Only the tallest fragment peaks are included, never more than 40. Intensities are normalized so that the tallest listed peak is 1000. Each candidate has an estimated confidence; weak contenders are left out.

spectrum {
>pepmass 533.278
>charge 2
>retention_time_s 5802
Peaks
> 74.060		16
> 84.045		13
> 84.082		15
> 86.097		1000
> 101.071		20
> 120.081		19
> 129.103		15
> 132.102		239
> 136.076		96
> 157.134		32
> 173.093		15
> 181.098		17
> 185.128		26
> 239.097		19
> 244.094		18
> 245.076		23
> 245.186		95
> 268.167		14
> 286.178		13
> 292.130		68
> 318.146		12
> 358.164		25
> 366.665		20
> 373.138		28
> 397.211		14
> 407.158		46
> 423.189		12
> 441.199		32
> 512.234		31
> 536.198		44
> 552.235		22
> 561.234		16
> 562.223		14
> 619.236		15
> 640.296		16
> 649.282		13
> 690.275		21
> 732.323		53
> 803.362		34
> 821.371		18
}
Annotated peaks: 132.10 [y1], 245.19 [y2], 292.13 [b2], 407.16 [b3], 536.20 [b4], 649.28 [b5], 821.37 [b7], 732.32 [b6-H2O], 803.36 [b7-H2O], 157.13 [internal AL-CO], 173.09 [internal TA], 185.13 [internal AL], 244.09 [internal QD], 245.08 [internal DE], 268.17 [internal LTA-H2O], 286.18 [internal LTA], 358.16 [internal DEL], 373.14 [internal QDE], 74.06 [T immonium], 84.05 [E-H2O immonium], 86.10 [L/I immonium], 101.07 [Q immonium], 136.08 [Y immonium]
Sequences that fit:
1) YQDELTALL	near certain, 99%
Formula: C48H76N10O17; Intensity explained: 86%; Taxon: Homo sapiens

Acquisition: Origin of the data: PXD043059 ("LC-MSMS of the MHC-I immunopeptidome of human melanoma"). Species sampled: Homo sapiens. Recorded for this sample: extract: MHC class I immunoprecipitated peptides. There was no protease digestion in this experiment. The instrument used was orbitrap.